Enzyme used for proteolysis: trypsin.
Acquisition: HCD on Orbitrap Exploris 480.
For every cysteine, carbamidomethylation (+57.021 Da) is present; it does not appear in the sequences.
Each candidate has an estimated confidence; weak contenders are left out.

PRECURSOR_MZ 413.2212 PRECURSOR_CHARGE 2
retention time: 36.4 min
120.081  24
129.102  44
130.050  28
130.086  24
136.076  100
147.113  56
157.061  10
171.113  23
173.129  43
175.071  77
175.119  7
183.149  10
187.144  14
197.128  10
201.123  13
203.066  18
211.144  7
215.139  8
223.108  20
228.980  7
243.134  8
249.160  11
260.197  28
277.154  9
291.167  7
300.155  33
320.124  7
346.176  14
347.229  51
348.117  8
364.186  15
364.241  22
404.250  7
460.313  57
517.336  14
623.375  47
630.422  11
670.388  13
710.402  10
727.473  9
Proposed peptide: DSYLSIK
Reliability: leaning
Lower-ranked matches: DSYISIK, doubtful
The I/L forms fit the peaks equally well.
Observed mass: 824.428 Da
Peaks accounted for (top candidate): y1-H2O+ (129.10); y1-NH3+ (130.09); immonium Y (136.08); y1+ (147.11); internal LS-CO (173.13); a2+ (175.07); internal LS (201.12); b2+ (203.07); internal YL-CO (249.16); y2+ (260.20); internal YL (277.15); internal SYL-H2O (346.18); y3+ (347.23); b3-H2O+ (348.12); internal SYL (364.19); y4+ (460.31); y5+ (623.38); y6+ (710.40)